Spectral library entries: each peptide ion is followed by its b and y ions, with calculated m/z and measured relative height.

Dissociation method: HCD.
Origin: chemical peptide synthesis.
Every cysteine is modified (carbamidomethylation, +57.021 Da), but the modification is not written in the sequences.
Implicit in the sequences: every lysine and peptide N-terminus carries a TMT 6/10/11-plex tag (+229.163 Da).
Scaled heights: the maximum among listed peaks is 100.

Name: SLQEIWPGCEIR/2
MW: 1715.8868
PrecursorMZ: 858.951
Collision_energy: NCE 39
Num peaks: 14
175.119 56 y1
288.203 54 y2
317.202 54 b1
430.286 28 b2
558.345 28 b3
687.387 100 b4
731.350 54 y6
800.472 56 b5
917.430 32 y7
986.551 23 b6
1030.514 25 y8
1159.556 9 y9
1287.615 9 y10
1400.699 9 y11

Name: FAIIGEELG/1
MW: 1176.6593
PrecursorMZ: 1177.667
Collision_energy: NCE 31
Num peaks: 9
377.239 23 b1
448.276 67 b2
561.360 100 b3
617.314 1 y6
674.444 50 b4
731.465 17 b5
860.508 26 b6
989.551 33 b7
1102.635 13 b8

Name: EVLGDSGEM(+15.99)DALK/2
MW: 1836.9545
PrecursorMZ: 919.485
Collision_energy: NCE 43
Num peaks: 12
359.213 100 b1
376.276 47 y1
458.281 49 b2
489.360 13 y2
560.397 31 y3
571.365 18 b3
628.387 7 b4
675.424 4 y4
743.414 21 b5
830.446 4 b6
887.467 4 b7
1016.510 3 b8

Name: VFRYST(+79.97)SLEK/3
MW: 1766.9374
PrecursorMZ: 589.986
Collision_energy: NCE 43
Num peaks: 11
316.708 53 b3++
329.239 58 b1
376.276 100 y1
398.239 6 b4++
441.755 7 b5++
476.307 33 b2
505.318 82 y2
618.402 34 y3
632.408 5 b3
705.434 33 y4
795.471 4 b4

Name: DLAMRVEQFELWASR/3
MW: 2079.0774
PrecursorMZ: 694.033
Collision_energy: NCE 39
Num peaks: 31
175.119 64 y1
262.151 13 y2
333.188 17 y3
345.197 45 b1
408.734 17 b5++
458.281 29 b2
519.267 32 y4
522.789 21 b7++
529.318 73 b3
586.818 24 b8++
632.352 42 y5
660.359 45 b4
710.870 36 y11++
724.874 100 b10++
761.394 24 y6
776.390 3 y12++
781.416 40 b11++
811.909 6 y13++
868.451 39 y14++
874.456 11 b12++
908.462 35 y7
909.974 3 b13++
953.490 7 b14++
1036.521 27 y8
1044.571 4 b7
1165.564 25 y9
1172.630 3 b8
1264.632 21 y10
1420.733 4 y11
1448.740 10 b10
1561.825 5 b11

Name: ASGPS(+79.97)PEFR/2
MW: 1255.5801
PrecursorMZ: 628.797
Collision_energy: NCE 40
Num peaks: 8
175.119 70 y1
301.207 33 b1
322.187 100 y2
388.239 27 b2
445.261 46 b3
451.230 2 y3
542.314 4 b4
548.283 51 y4